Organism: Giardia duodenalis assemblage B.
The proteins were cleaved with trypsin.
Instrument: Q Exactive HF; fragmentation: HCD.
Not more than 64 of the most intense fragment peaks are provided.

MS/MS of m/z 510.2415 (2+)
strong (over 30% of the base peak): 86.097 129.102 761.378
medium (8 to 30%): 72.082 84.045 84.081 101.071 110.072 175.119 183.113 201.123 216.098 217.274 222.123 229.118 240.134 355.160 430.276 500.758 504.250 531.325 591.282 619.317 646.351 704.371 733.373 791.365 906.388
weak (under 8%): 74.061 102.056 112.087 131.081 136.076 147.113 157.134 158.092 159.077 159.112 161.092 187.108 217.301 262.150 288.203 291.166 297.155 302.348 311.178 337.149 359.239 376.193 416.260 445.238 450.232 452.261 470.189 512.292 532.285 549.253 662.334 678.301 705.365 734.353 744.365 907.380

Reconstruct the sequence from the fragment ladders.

The precursor at m/z 510.2415 with charge 2+ has a neutral mass of 1018.468 Da.

y series | from C-terminus | start H2O + H+ (19.018):
y1 175.119: +156.101 = R
y2 262.150: +87.031 = S
y3 376.193: +114.043 = N
y ion 532.285: +156.092 = a gap that fits R, or G + V (order open)
y ion 619.317: +87.032 = S
y ion 791.365: +172.048 = a gap that fits D + G (order open)
y ion 906.388: +115.023 = D
Step from the last y ion to MH+: 113.09 = L/I

Together the steps give LD<gap 172.048>S<gap 156.092>NSR, with each open stretch written as its mass. Read L as L or I.

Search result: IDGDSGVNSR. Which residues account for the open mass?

172.048: GD, 172.048 by calculation
156.092: GV, 156.090 by calculation
Peptide mass: 1018.468 Da (calculated).

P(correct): 99%
Peak annotations: imm V 72.08 | imm L/I 86.10 | imm R-NH3 112.09 | y1-NH3 158.09 | y1 175.12 | a2 201.12 | b2 229.12 | y2 262.15 | y3 376.19 | b5-H2O 470.19 | y5 532.29 | y6 619.32 | y8 791.37 | y9 906.39